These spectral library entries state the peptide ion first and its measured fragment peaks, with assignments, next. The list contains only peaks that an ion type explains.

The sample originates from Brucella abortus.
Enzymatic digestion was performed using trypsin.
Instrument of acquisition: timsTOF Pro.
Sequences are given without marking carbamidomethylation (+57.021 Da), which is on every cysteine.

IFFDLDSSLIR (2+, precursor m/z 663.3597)
BEGIN PEAKS
#1 233.165 / 23 a2
#2 261.161 / 44 b2
#3 408.235 / 10 b3
#4 523.254 / 28 b4
#5 533.274 / 22 y9++
#6 557.335 / 12 y5-H2O
#7 575.348 / 42 y5
#8 618.337 / 8 b5-H2O
#9 690.379 / 13 y6
#10 785.449 / 15 y7-H2O
#11 803.474 / 73 y7
#12 918.496 / 100 y8
#13 1047.545 / 8 y9-H2O
#14 1065.566 / 57 y9
#15 1212.617 / 13 y10
END PEAKS
Probability correct: 0.99

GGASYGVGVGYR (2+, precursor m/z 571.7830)
BEGIN PEAKS
#1 255.113 / 4 b4-H2O
#2 273.117 / 5 b4
#3 338.186 / 3 y2
#4 378.174 / 3 y3-NH3
#5 395.200 / 3 y3
#6 408.186 / 16 a5
#7 436.191 / 4 b5
#8 475.188 / 3 b6-H2O
#9 494.272 / 6 y4
#10 551.294 / 60 y5
#11 562.776 / 3 precursor-H2O++
#12 631.288 / 4 b8-H2O
#13 650.364 / 22 y6
#14 707.382 / 100 y7
#15 870.444 / 8 y8
#16 957.479 / 5 y9
END PEAKS
Probability correct: 0.99

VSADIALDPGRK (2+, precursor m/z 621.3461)
BEGIN PEAKS
#1 256.095 / 2 int. SAD-H2O
#2 258.142 / 2 b3
#3 274.103 / 12 int. SAD
#4 300.156 / 6 int. ADI
#5 355.160 / 6 b4-H2O
#6 373.172 / 17 b4
#7 378.719 / 2 y7++
#8 435.269 / 2 y8++
#9 457.289 / 100 y4
#10 458.265 / 8 a5
#11 486.262 / 5 b5
#12 519.285 / 2 y10-H2O++
#13 528.300 / 8 y10++
#14 539.275 / 3 b6-H2O
#15 557.289 / 9 b6
#16 612.331 / 2 precursor-H2O++
#17 652.369 / 2 b7-H2O
#18 685.398 / 25 y6
#19 738.424 / 2 y7-H2O
#20 739.412 / 2 y7-NH3
#21 756.436 / 64 y7
#22 785.413 / 4 b8
#23 869.524 / 5 y8
#24 984.543 / 12 y9
#25 1055.589 / 3 y10
#26 1142.619 / 42 y11
END PEAKS
Probability correct: 0.99

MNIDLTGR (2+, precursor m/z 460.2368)
BEGIN PEAKS
#1 232.142 / 6 y2
#2 246.093 / 15 b2
#3 333.189 / 72 y3
#4 446.275 / 80 y4
#5 544.273 / 12 y5-NH3
#6 561.302 / 100 y5
#7 570.261 / 4 b5-NH3
#8 656.373 / 15 y6-H2O
#9 674.384 / 70 y6
#10 788.430 / 30 y7
END PEAKS
Probability correct: 0.99

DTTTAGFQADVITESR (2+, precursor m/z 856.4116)
BEGIN PEAKS
#1 300.119 / 47 b3-H2O
#2 377.180 / 31 int. TAGF
#3 391.190 / 13 y3
#4 401.169 / 27 b4-H2O
#5 472.207 / 44 b5-H2O
#6 490.218 / 40 b5
#7 492.239 / 71 y4
#8 529.230 / 13 b6-H2O
#9 547.235 / 28 b6
#10 605.324 / 21 y5
#11 647.326 / 28 y12++
#12 676.288 / 16 b7-H2O
#13 688.838 / 14 y13-H2O++
#14 704.405 / 18 y6
#15 819.422 / 44 y7
#16 822.361 / 32 b8
#17 876.375 / 13 b9-NH3
#18 890.454 / 37 y8
#19 1018.520 / 67 y9
#20 1165.583 / 19 y10
#21 1202.577 / 23 b12-H2O
#22 1222.604 / 100 y11
#23 1293.621 / 25 y12
END PEAKS
Probability correct: 0.99